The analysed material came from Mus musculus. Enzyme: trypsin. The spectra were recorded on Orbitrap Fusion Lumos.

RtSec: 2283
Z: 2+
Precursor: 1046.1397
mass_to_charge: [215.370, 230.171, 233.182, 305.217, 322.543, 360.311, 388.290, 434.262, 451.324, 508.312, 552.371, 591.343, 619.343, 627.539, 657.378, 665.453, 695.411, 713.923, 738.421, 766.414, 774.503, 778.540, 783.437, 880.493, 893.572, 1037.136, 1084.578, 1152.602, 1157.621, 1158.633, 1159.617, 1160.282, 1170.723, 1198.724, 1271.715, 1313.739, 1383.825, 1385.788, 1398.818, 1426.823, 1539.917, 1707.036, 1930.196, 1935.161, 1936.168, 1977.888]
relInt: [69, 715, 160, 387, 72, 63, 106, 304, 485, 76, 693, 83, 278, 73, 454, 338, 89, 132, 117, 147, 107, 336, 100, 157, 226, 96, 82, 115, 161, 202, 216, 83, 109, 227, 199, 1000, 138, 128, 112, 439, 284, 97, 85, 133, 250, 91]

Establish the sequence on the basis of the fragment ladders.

Charge 2+ and m/z 1046.1397 put the neutral mass of the precursor at 2090.265 Da.

y series, reading in from the C-terminus, initial value water plus a proton (19.018):
y1 451.324: +432.306 = K(+304.21)
y2 552.371: +101.047 = T
y3 665.453: +113.082 = L/I
y4 778.540: +113.087 = L/I
y5 893.572: +115.032 = D
Step from the last y ion to MH+: 1197.70 = an unresolved gap

The b series goes from the N-terminus, and its starting value is a proton (1.007):
b1 434.262: +433.255 = E with the terminal +304.21
b3 619.343: +185.081 = perhaps A + N, or G + Q (order unknown)
b4 766.414: +147.071 = F
b5 1198.724: +432.310 = K(+304.21)
b6 1313.739: +115.015 = D
b7 1426.823: +113.084 = L/I
b8 1539.917: +113.094 = L/I
Difference between MH+ less water and the last b ion: 533.34 = perhaps K(+304.21) + T (order unknown)

What the steps support is (tmtpro)-E(185.081 Da)FK(tmtpro)DLLTK(tmtpro); they leave the rest open. Leu and Ile weigh the same, so both are written L.

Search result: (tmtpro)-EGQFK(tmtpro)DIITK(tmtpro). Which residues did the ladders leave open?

Gap 185.081 -> GQ (185.080)
Whole peptide: calculated 2090.256 Da, measured 2090.265.

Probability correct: 99%
Assignments:
* 305.22 = tag ion
* 434.26 = b1
* 451.32 = y1
* 552.37 = y2
* 591.34 = a3
* 619.34 = b3
* 657.38 = b6^2
* 665.45 = y3
* 695.41 = FK(tmtpro)D internal
* 713.92 = b7^2
* 738.42 = a4
* 766.41 = b4
* 778.54 = y4
* 893.57 = y5
* 1037.14 = p-H2O^2
* 1170.72 = a5
* 1198.72 = b5
* 1313.74 = b6
* 1426.82 = b7
* 1539.92 = b8